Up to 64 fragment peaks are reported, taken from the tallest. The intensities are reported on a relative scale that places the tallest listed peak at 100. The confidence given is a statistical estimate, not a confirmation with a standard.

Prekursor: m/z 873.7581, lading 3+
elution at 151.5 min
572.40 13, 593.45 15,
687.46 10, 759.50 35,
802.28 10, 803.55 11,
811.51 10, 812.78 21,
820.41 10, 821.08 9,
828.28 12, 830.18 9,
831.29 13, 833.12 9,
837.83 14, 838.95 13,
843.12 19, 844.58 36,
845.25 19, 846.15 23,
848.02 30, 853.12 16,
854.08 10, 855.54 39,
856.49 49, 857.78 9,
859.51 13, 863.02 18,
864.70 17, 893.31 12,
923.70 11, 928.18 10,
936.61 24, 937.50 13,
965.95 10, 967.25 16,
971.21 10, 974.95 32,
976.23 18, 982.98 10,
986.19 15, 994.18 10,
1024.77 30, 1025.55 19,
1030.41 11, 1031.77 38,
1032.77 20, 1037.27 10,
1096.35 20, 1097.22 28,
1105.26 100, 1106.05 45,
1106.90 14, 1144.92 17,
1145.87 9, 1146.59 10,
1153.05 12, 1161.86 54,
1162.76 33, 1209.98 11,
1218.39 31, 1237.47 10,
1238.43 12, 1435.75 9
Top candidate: SPLIFLYVVDTC(cam)LEEDDLQALK with a calcium ion in place of two protons (+37.947 Da); the site is not settled
Conf.: 0.40
Observed mass: 2618.252 Da
Ion assignments:
572.40 13 <y5>, 593.45 15 <n/a>,
687.46 10 <y6>, 759.50 35 <n/a>,
802.28 10 <y7>, 803.55 11 <n/a>,
811.51 10 <n/a>, 812.78 21 <n/a>,
820.41 10 <n/a>, 821.08 9 <n/a>,
828.28 12 <n/a>, 830.18 9 <n/a>,
831.29 13 <n/a>, 833.12 9 <n/a>,
837.83 14 <n/a>, 838.95 13 <n/a>,
843.12 19 <n/a>, 844.58 36 <n/a>,
845.25 19 <b14++>, 846.15 23 <n/a>,
848.02 30 <n/a>, 853.12 16 <n/a>,
854.08 10 <n/a>, 855.54 39 <n/a>,
856.49 49 <n/a>, 857.78 9 <n/a>,
859.51 13 <n/a>, 863.02 18 <n/a>,
864.70 17 <n/a>, 893.31 12 <y15++>,
923.70 11 <n/a>, 928.18 10 <n/a>,
936.61 24 <n/a>, 937.50 13 <n/a>,
965.95 10 <n/a>, 967.25 16 <b16++>,
971.21 10 <n/a>, 974.95 32 <y16++>,
976.23 18 <n/a>, 982.98 10 <n/a>,
986.19 15 <n/a>, 994.18 10 <n/a>,
1024.77 30 <b17++>, 1025.55 19 <n/a>,
1030.41 11 <n/a>, 1031.77 38 <y17++>,
1032.77 20 <n/a>, 1037.27 10 <n/a>,
1096.35 20 <n/a>, 1097.22 28 <n/a>,
1105.26 100 <y18++>, 1106.05 45 <n/a>,
1106.90 14 <n/a>, 1144.92 17 <b19++>,
1145.87 9 <n/a>, 1146.59 10 <n/a>,
1153.05 12 <n/a>, 1161.86 54 <y19++>,
1162.76 33 <n/a>, 1209.98 11 <n/a>,
1218.39 31 <y20++>, 1237.47 10 <b21++>,
1238.43 12 <n/a>, 1435.75 9 <n/a>

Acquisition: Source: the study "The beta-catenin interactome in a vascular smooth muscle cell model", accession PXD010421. Sample origin: Rattus norvegicus. Cleavage enzyme: trypsin. These are CID spectra acquired on LTQ Orbitrap Elite. Fragment m/z values are accurate only to about 0.5.